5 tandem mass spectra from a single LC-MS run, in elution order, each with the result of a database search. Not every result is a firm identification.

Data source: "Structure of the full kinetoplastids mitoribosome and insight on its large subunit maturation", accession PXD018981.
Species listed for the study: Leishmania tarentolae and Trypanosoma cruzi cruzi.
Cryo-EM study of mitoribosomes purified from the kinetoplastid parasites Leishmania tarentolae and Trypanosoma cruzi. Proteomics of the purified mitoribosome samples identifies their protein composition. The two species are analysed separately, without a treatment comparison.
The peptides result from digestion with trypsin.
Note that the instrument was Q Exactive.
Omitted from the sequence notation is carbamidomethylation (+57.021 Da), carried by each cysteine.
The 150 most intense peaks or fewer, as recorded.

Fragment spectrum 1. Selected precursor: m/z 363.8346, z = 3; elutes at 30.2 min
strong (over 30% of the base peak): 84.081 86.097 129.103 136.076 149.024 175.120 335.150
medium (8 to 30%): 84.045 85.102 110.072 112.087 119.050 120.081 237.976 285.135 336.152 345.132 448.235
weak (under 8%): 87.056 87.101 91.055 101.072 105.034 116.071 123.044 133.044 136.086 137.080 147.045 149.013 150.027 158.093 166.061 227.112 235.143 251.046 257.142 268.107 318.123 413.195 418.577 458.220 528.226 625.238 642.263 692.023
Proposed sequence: FHQDNICR
Estimated probability: 99%
Alternative assignments: n/a
Error: -0.2 ppm; Intensity explained: 50%; Backbone bonds with an ion: 6 of 7; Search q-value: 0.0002; From protein: Uncharacterized protein (LtaPh_3224700, A0A640KQ02); Species: Leishmania tarentolae; Observed mass: 1088.482 Da
Fragment matches: 84.045 imm(Q-NH3), 86.097 imm(L/I), 87.056 imm(N), 87.101 imm(L/I) isotope, 101.072 imm(Q), 110.072 imm(H), 112.087 imm(R-NH3), 120.081 imm(F), 133.044 imm(C(cam)), 158.093 y1-NH3, 175.120 y1, 257.142 a2, 285.135 b2, 318.123 y2-NH3, 335.150 y2, 336.152 y2 isotope, 413.195 b3, 448.235 y3, 528.226 b4, 625.238 b5-NH3, 642.263 b5

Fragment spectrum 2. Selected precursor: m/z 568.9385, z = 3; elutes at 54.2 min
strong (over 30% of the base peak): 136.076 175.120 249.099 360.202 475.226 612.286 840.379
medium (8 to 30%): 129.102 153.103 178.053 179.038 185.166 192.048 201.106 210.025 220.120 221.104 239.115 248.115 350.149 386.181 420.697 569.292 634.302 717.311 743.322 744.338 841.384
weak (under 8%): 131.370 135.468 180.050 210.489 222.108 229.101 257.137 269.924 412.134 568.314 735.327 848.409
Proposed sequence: QHTFHTLPMHDANR
Estimated probability: 90%
Alternative assignments: n/a
Error: -0.8 ppm; Intensity explained: 60%; Backbone bonds with an ion: 6 of 13; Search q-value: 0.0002; From protein: Uncharacterized protein (LtaPh_1015100, A0A640KAA9); Species: Leishmania tarentolae; Observed mass: 1703.794 Da
Fragment matches: 175.120 y1, 201.106 int PM-CO, 221.104 int HT-H2O, 222.108 int HT-H2O isotope, 229.101 int PM, 239.115 int HT, 248.115 b2-H2O, 249.099 b2-NH3, 350.149 b3-NH3, 360.202 y3, 386.181 int HTF, 420.697 y7^2, 475.226 y4, 612.286 y5, 735.327 b6-NH3, 743.322 y6, 840.379 y7, 841.384 y7 isotope, 848.409 b7-NH3

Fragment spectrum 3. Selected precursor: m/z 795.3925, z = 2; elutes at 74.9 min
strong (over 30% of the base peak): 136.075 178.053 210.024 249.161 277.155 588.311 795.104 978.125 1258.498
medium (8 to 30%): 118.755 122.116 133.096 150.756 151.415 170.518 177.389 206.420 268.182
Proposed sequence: IYYTWM(ox)KPGSATR
Estimated probability: 60%
Alternative assignments: n/a
Observed mass: 1588.770 Da
Fragment matches: 136.075 imm(Y), 249.161 a2, 277.155 b2, 588.311 y6

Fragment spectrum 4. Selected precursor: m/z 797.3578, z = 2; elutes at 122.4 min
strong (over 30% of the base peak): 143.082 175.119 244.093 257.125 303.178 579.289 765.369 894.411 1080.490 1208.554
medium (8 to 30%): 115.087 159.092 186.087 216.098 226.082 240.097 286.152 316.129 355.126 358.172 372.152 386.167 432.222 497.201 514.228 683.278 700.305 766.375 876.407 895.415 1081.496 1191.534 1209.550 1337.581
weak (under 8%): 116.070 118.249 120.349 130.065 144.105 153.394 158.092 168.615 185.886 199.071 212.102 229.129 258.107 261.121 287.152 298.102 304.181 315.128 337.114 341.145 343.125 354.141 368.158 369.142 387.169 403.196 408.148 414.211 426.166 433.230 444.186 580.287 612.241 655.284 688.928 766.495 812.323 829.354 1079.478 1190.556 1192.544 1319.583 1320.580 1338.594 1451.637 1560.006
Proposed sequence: AANEQWEWFEQR
Estimated probability: 99%
Alternative assignments: n/a
Error: +0.2 ppm; Intensity explained: 89%; Backbone bonds with an ion: 10 of 11; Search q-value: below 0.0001; From protein: C2H2-type domain-containing protein (LtaPh_2903700, A0A640KKP7); Species: Leishmania tarentolae; Observed mass: 1592.701 Da
Fragment matches: 115.087 a2, 143.082 b2, 158.092 y1-NH3, 159.092 imm(W), 175.119 y1, 186.087 int AN, 216.098 int NE-CO, 226.082 int NE-H2O, 229.129 a3, 240.097 b3-NH3, 244.093 int NE, 257.125 b3, 258.107 int EQ, 286.152 y2-NH3, 303.178 y2, 304.181 y2 isotope, 315.128 int ANE, 316.129 int WE, 354.141 int NEQ-H2O, 358.172 a4, 368.158 b4-H2O, 369.142 b4-NH3, 372.152 int NEQ, 386.167 b4, 387.169 b4 isotope, 414.211 y3-H2O, 432.222 y3, 444.186 int EQW, 497.201 b5-NH3, 514.228 b5, 579.289 y4, 580.287 y4 isotope, 683.278 b6-NH3, 700.305 b6, 765.369 y5, 766.375 y5 isotope, 812.323 b7-NH3, 829.354 b7, 876.407 y6-H2O, 894.411 y6, 895.415 y6 isotope, 1080.490 y7, 1081.496 y7 isotope, 1191.534 y8-NH3, 1192.544 y8-NH3 isotope, 1208.554 y8, 1209.550 y8 isotope, 1319.583 y9-H2O, 1320.580 y9-H2O isotope, 1337.581 y9, 1338.594 y9 isotope, 1451.637 y10

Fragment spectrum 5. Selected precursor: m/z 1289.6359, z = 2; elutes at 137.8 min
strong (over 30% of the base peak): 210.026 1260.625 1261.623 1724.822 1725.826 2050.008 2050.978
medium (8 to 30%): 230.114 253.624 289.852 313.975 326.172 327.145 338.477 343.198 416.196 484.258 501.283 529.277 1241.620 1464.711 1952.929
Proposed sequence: WSAALPDIPYGFPESGPTVFAAER
Estimated probability: 90%
Alternative assignments: n/a
Error: +1.3 ppm; Intensity explained: 75%; Backbone bonds with an ion: 6 of 23; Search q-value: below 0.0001; From protein: Uncharacterized protein (LtaPh_2009600, A0A640KKF8); Species: Leishmania tarentolae; Observed mass: 2577.257 Da
Fragment matches: 230.114 int SAA, 326.172 int LPD, 327.145 b3-H2O, 343.198 int SAAL, 416.196 b4, 501.283 a5, 529.277 b5, 1260.625 y12, 1261.623 y12 isotope, 1464.711 y14, 1724.822 y16, 1725.826 y16 isotope, 1952.929 y18, 2050.008 y19